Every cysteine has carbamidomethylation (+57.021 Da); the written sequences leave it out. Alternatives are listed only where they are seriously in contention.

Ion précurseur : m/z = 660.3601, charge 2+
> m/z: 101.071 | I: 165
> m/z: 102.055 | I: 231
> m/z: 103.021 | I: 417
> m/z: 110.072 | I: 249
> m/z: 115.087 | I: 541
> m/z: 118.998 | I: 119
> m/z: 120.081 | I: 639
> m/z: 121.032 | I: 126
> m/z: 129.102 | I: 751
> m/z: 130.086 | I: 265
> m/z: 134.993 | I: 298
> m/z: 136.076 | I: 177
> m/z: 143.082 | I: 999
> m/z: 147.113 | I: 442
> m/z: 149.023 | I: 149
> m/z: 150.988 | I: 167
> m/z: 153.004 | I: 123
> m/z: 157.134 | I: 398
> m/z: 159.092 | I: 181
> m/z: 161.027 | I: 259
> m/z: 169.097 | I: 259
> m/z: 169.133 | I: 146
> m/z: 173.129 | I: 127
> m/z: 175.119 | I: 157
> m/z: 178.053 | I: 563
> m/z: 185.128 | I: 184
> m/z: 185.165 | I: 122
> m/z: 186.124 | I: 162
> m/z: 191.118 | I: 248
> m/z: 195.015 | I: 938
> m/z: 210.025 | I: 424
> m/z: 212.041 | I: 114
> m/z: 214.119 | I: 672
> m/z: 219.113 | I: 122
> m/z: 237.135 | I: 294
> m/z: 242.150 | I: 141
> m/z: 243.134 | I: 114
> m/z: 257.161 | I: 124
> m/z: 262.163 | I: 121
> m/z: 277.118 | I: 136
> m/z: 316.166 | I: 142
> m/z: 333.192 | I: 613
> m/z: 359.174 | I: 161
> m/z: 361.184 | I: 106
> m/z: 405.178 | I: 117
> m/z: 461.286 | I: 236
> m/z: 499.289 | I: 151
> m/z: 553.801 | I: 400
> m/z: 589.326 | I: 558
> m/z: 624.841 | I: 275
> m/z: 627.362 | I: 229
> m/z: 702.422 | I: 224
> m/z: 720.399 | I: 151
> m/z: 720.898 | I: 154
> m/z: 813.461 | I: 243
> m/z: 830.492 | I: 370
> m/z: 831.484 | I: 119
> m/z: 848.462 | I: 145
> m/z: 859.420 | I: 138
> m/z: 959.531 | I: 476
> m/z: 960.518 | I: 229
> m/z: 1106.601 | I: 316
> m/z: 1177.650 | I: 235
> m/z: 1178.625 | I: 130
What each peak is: y1+ = 147.113, y2+ = 333.192, y3+ = 461.286, y5+ = 702.422, y6+ = 830.492, y7+ = 959.531, y8+ = 1106.601, y8++ = 553.801, y9+ = 1177.650, y9++ = 589.326, y10++ = 624.841, b2+ = 143.082, b3+ = 214.119, b4+ = 361.184, b8+ = 859.420, y1-H2O+ = 129.102, y1-NH3+ = 130.086, y2-NH3+ = 316.166, y6-NH3+ = 813.461, a2+ = 115.087, a3+ = 186.124, int. AF-CO = 191.118, int. AF = 219.113, int. QL = 242.150, int. QK = 257.161, int. FE = 277.118, int. FEQ = 405.178, imm Q = 101.071, imm E = 102.055, imm F = 120.081, imm W = 159.092
Candidates, best first:
#1 AAAFEQLQKWK [99%]
Chemical formula: C62H94N16O16
Error: +1.7 ppm
Intensity explained: 58%
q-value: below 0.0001

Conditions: Organisms in this study: Homo sapiens and Mus musculus. The peptides come from proteins digested with trypsin. Note that the instrument was Q Exactive.